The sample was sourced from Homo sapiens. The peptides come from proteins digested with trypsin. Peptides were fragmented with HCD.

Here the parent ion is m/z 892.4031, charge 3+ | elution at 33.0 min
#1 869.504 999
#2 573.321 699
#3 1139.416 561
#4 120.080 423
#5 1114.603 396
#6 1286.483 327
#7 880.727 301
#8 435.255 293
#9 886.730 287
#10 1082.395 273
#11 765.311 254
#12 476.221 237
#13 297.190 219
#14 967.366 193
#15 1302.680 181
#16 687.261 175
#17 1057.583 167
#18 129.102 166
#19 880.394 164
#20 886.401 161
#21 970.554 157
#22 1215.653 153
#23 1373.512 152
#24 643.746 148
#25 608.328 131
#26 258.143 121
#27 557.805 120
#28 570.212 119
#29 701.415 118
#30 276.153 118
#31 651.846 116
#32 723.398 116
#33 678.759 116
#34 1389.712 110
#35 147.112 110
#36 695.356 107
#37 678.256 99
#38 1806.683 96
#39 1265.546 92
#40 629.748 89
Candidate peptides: {"RFGDSSDSDN(+0.98)GFSSTGSTPAKPTVEK": "99%"}
Modified residues: deamidation on N10
Chemical formula: C111H171N31O46
Monoisotopic mass: 2674.1994 Da
Cleavages seen: 16 of 25
Protein match: m7GpppN-mRNA hydrolase (DCP2, Q8IU60)
Taxon: Homo sapiens
Precursor neutral mass: 2674.187 Da
Order not shown by the fragments: R1-D4, S5-D7, S8-D9, P19-A20, P22-V24
Peaks accounted for:
- 147.112: y1
- 276.153: y2
- 573.321: y5
- 701.415: y6
- 869.504: y8
- 435.255: y8++
- 970.554: y9
- 1057.583: y10
- 1114.603: y11
- 557.805: y11++
- 1215.653: y12
- 608.328: y12++
- 1302.680: y13
- 651.846: y13++
- 1389.712: y14
- 695.356: y14++
- 476.221: b4
- 765.311: b7
- 967.366: b9
- 1082.395: b10
- 1139.416: b11
- 570.212: b11++
- 1286.483: b12
- 643.746: b12++
- 1373.512: b13
- 687.261: b13++
- 1806.683: b18
- 129.102: y1-H2O
- 258.143: y2-H2O
- 678.256: b13-H2O++
- 886.401: parent-H2O+++
- 886.730: parent-NH3+++
- 297.190: int PAK
- 120.080: immonium F
- 678.759: b13-H2O++ isotope